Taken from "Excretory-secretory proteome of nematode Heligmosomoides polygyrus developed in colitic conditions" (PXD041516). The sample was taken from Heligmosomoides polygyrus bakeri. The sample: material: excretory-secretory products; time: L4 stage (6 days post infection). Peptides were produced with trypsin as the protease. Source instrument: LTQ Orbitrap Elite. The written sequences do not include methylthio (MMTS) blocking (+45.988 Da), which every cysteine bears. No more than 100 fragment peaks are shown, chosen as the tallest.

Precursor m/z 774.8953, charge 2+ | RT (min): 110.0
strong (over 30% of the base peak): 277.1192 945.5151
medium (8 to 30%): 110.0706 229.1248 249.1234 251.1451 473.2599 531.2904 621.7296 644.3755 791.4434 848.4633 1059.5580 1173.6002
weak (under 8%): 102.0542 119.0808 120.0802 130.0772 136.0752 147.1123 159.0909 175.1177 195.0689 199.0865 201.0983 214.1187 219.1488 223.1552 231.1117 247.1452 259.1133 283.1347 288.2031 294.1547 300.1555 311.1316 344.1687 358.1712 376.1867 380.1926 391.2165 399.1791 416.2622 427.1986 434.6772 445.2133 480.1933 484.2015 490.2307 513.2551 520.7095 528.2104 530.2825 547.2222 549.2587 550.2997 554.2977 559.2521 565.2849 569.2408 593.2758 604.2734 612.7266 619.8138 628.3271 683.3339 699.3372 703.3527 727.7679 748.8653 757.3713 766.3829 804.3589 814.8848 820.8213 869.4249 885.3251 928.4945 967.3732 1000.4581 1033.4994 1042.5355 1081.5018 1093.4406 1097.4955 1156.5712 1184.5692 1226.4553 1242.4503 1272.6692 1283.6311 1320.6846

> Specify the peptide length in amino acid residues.
Peptide length = 13 residues.

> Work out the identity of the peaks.
175.1177 is y1, 288.2031 is y2, 416.2622 is y3, 531.2904 is y4, 644.3755 is y5, 791.4434 is y6, 848.4633 is y7, 945.5151 is y8, 473.2599 is y8 2+, 1059.5580 is y9, 530.2825 is y9 2+, 1173.6002 is y10, 1272.6692 is y11, 277.1192 is b2, 376.1867 is b3, 490.2307 is b4, 604.2734 is b5, 928.4945 is y8-NH3, 1042.5355 is y9-NH3, 1156.5712 is y10-NH3, 628.3271 is y11-NH3 2+, 102.0542 is a1, 249.1234 is a2, 766.3829 is parent-NH3 2+, 214.1187 is internal-VN, 219.1488 is internal-FV-CO, 247.1452 is internal-FV, 120.0802 is immonium F

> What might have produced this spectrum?
EFVNNPGFLDQIR (confident, 99%)

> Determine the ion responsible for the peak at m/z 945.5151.
m/z 945.5151 corresponds to y8, i.e. the last 8 residues (PGFLDQIR), charge 1+.

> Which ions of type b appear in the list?
b2, b3, b4 and b5.

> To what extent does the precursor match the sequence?
Calculation gives m/z 774.8939, hence an error of +1.8 ppm.

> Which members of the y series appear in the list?
y1, y2, y3, y4, y5, y6, y7, y8, y9, y10 and y11.